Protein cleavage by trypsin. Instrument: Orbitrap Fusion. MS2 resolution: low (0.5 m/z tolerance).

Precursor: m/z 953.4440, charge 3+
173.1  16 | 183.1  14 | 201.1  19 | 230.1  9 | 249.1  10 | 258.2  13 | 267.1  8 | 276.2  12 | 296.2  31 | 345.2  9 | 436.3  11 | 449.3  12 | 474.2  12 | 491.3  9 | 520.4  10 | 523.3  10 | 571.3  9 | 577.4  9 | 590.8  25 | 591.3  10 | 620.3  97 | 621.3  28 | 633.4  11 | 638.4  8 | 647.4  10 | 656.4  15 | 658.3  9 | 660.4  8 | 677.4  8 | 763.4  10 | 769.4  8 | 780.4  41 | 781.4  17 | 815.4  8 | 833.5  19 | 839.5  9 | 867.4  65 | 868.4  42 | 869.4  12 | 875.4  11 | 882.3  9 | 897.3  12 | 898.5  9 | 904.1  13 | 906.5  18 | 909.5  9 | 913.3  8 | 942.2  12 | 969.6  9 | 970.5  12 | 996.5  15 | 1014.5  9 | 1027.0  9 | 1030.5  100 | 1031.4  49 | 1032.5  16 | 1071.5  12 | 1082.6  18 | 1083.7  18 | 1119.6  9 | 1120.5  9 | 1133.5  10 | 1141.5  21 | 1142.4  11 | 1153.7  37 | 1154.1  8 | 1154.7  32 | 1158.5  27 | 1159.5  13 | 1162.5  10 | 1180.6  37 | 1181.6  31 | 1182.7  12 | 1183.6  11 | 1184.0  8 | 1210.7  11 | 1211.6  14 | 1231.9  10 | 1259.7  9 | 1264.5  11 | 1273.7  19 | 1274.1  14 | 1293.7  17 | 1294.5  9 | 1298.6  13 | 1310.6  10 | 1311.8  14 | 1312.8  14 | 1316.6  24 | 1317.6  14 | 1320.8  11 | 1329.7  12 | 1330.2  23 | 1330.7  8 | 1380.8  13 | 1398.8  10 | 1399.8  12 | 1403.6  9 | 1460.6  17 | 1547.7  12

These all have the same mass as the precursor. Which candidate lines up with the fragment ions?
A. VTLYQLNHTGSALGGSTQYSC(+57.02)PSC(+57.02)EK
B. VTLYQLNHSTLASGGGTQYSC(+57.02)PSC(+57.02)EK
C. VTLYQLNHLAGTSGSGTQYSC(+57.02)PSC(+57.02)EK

C
A count of matched b and y ions gives 18 for A, 17 for B and 27 for C.

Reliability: confident, 99%
Fragment annotation:
* 276.2 = y2
* 436.3 = y3
* 523.3 = y4
* 620.3 = y5
* 780.4 = y6
* 867.4 = y7
* 1030.5 = y8
* 1158.5 = y9
* 1259.7 = y10
* 1316.6 = y11
* 1403.6 = y12
* 1460.6 = y13
* 1547.7 = y14
* 1329.7 = y24^2
* 201.1 = b2
* 969.6 = b8
* 1082.6 = b9
* 1153.7 = b10
* 1210.7 = b11
* 1311.8 = b12
* 656.4 = b12^2
* 1398.8 = b13
* 996.5 = b19^2
* 258.2 = y2-18
* 1141.5 = y9-17
* 296.2 = b3-18
* 1293.7 = b12-18
* 173.1 = a2
* 449.3 = a4
* 577.4 = b10^2 or a5
* 621.3 = y5+i
* 781.4 = y6+i
* 868.4 = y7+i
* 1031.4 = y8+i
* 1142.4 = y9-17+i
* 1159.5 = y9+i
* 1312.8 = b12+i
* 1317.6 = y11+i